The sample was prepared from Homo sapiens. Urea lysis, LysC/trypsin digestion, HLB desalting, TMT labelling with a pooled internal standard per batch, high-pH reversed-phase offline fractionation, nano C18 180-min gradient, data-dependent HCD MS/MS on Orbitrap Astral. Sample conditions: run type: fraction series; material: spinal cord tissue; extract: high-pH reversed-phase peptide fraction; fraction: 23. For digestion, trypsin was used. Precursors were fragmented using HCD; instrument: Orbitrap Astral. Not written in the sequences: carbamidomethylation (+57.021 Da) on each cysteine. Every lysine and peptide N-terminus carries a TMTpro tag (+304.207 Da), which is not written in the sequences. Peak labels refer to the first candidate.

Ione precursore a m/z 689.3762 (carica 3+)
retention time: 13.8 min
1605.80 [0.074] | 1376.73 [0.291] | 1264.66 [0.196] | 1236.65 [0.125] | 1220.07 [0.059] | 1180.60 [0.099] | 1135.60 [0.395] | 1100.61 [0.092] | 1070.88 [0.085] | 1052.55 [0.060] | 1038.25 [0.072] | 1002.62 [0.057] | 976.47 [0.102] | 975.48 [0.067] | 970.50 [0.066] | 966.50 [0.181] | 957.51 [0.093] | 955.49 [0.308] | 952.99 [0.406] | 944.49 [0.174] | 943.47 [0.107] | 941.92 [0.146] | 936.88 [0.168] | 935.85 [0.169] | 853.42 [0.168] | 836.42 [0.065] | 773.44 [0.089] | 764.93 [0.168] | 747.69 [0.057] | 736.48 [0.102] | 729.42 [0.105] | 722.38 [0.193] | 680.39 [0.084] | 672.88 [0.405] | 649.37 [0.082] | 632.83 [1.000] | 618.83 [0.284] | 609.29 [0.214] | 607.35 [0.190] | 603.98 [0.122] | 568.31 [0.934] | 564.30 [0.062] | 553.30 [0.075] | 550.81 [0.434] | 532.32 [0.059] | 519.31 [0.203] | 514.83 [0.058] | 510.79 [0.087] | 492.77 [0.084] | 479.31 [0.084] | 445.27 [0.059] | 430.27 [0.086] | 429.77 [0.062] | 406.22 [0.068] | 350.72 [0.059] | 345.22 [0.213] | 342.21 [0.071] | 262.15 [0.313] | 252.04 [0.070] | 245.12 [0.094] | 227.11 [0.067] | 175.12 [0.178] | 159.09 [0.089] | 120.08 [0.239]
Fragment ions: 550.81 b7++, 672.88 b9++, 262.15 y2+, 120.08 F immonium, 609.29 y5+, 722.38 y6+, 607.35 b8++, 966.50 y8+, 175.12 y1+, 764.93 b11++, 853.42 y7+, 729.42 b10++, 1180.60 y10+, 245.12 y2-NH3+, 1100.61 b7+, 159.09 W immonium, 1605.80 y14+, 342.21 b4-NH3++, 350.72 b4++
Possible sequences:
- RPAAWVDLMIAFESR, high, 99%
Mods: only the fixed ones
Theoretical neutral mass: 2065.1104 Da
Precursor error: -1.7 ppm
Matched intensity: 32%
Backbone bonds with an ion: 10 of 14
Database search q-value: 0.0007
Protein match: Heat shock 70 kDa protein 12A (HSPA12A, O43301)
Species: Homo sapiens
Order not fixed by the main ion series: P2-A4, V6-D7, F12-E13